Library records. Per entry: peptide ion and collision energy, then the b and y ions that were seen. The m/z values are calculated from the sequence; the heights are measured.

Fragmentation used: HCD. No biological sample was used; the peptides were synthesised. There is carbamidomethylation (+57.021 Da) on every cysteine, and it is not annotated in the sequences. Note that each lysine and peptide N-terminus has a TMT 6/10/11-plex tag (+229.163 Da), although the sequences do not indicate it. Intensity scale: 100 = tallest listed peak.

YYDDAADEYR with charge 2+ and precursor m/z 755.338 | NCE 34
338.182 Th, 100 (y2) / 467.225 Th, 79 (y3) /
724.326 Th, 70 (y6) / 786.351 Th, 70 (b4) /
1043.452 Th, 51 (b7) / 671.324 Th, 42 (b3) /
175.119 Th, 41 (y1) / 393.234 Th, 38 (b1) /
839.353 Th, 36 (y7) / 1172.495 Th, 26 (b8) /
857.388 Th, 21 (b5) / 1117.443 Th, 16 (y9) /
928.425 Th, 13 (b6) / 556.297 Th, 12 (b2) /
954.380 Th, 8 (y8) / 1335.558 Th, 5 (b9) /
582.252 Th, 4 (y4) / 653.289 Th, 4 (y5)

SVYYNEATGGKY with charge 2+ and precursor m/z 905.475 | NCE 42
317.202 Th, 100 (b1) / 416.271 Th, 78 (b2) /
579.334 Th, 61 (b3) / 856.440 Th, 26 (b5) /
742.397 Th, 24 (b4) / 653.382 Th, 23 (y4) /
985.483 Th, 23 (b6) / 754.430 Th, 22 (y5) /
825.467 Th, 15 (y6) / 596.361 Th, 13 (y3) /
539.339 Th, 11 (y2) / 1068.552 Th, 10 (y8) /
1056.520 Th, 8 (b7) / 954.509 Th, 7 (y7) /
1231.616 Th, 5 (y9) / 1157.568 Th, 3 (b8) /
1214.589 Th, 3 (b9) / 1394.679 Th, 3 (y10)

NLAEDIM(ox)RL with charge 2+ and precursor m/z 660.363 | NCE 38
772.404 Th, 100 (b5) / 344.213 Th, 32 (b1) /
457.297 Th, 20 (b2) / 657.377 Th, 20 (b4) /
528.334 Th, 19 (b3) / 885.488 Th, 19 (b6) /
548.323 Th, 15 (y4) / 594.816 Th, 8 (b8^2+) /
288.203 Th, 7 (y2) / 435.238 Th, 4 (y3) /
863.429 Th, 3 (y7) / 663.349 Th, 2 (y5) /
976.513 Th, 2 (y8) / 1032.523 Th, 2 (b7)

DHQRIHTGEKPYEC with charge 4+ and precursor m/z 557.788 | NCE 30
554.314 Th, 100 (b10^3+) / 684.034 Th, 52 (b13^3+) /
641.020 Th, 32 (b12^3+) / 179.048 Th, 19 (y1) /
568.207 Th, 12 (y4) / 652.339 Th, 7 (b9^2+) /
308.091 Th, 5 (y2) / 440.254 Th, 5 (b5^2+) /
508.783 Th, 5 (b6^2+) / 345.197 Th, 4 (b1) /
435.228 Th, 3 (b9^3+) / 586.665 Th, 3 (b11^3+) /
628.651 Th, 2 (y13^3+) / 383.712 Th, 1 (b4^2+) /
471.154 Th, 1 (y3) / 925.465 Th, 1 (y5)

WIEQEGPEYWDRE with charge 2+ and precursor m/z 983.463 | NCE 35
416.250 Th, 100 (b1) / 304.162 Th, 99 (y2) /
1051.448 Th, 57 (y8) / 658.376 Th, 55 (b3) /
529.334 Th, 44 (b2) / 915.477 Th, 42 (b5) /
768.331 Th, 38 (y5) / 786.435 Th, 36 (b4) /
972.499 Th, 29 (b6) / 1198.594 Th, 20 (b8) /
1308.549 Th, 15 (y10) / 994.427 Th, 11 (y7) /
1550.676 Th, 11 (y12) / 419.188 Th, 10 (y3) /
1437.592 Th, 10 (y11) / 1180.491 Th, 9 (y9) /
605.268 Th, 6 (y4)

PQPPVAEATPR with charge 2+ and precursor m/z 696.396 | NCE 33
455.282 Th, 100 (b2) / 937.510 Th, 52 (y9) /
444.257 Th, 41 (y4) / 948.535 Th, 18 (b7) /
272.172 Th, 15 (y2) / 748.456 Th, 10 (b5) /
1120.620 Th, 10 (b9) / 175.119 Th, 8 (y1) /
469.259 Th, 8 (y9^2+) / 840.457 Th, 8 (y8) /
819.493 Th, 7 (b6) / 1019.572 Th, 6 (b8) /
552.334 Th, 4 (b3) / 1065.569 Th, 4 (y10) /
644.336 Th, 3 (y6) / 327.223 Th, 2 (b1) /
373.219 Th, 2 (y3) / 573.299 Th, 2 (y5)

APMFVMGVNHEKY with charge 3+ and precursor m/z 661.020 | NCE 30
668.382 Th, 100 (y3) / 676.369 Th, 88 (b4) /
775.437 Th, 88 (b5) / 539.339 Th, 75 (y2) /
403.224 Th, 62 (y4^2+) / 301.207 Th, 50 (b1) /
460.245 Th, 50 (y5^2+) / 805.441 Th, 50 (y4) /
919.484 Th, 50 (y5) / 963.499 Th, 50 (b7) /
529.301 Th, 25 (b3) / 538.290 Th, 25 (y7^2+) /
603.811 Th, 25 (y8^2+) / 657.338 Th, 25 (b10^2+) /
721.860 Th, 25 (b11^2+) / 840.926 Th, 25 (y12^2+) /
906.478 Th, 25 (b6) / 1062.568 Th, 25 (b8) /
1075.573 Th, 25 (y7) / 1176.611 Th, 25 (b9) /
509.780 Th, 12 (y6^2+)

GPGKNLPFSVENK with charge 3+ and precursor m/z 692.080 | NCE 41
456.787 Th, 100 (b5^2+) / 513.329 Th, 61 (b6^2+) /
490.319 Th, 49 (y2) / 1049.583 Th, 39 (y7) /
619.361 Th, 37 (y3) / 376.276 Th, 36 (y1) /
287.192 Th, 29 (b1) / 805.462 Th, 27 (y5) /
678.906 Th, 20 (b9^2+) / 912.567 Th, 20 (b5) /
718.430 Th, 19 (y4) / 635.390 Th, 16 (b8^2+) /
952.530 Th, 15 (y6) / 399.766 Th, 13 (b4^2+) /
561.855 Th, 8 (b7^2+) / 1025.651 Th, 8 (b6) /
728.440 Th, 7 (b10^2+) / 894.525 Th, 7 (y12^2+) /
441.266 Th, 6 (b3) / 792.961 Th, 6 (b11^2+) /
798.524 Th, 6 (b4) / 1162.667 Th, 4 (y8) /
403.234 Th, 3 (y5^2+) / 384.244 Th, 2 (b2) /
849.983 Th, 2 (b12^2+) / 1276.710 Th, 2 (y9)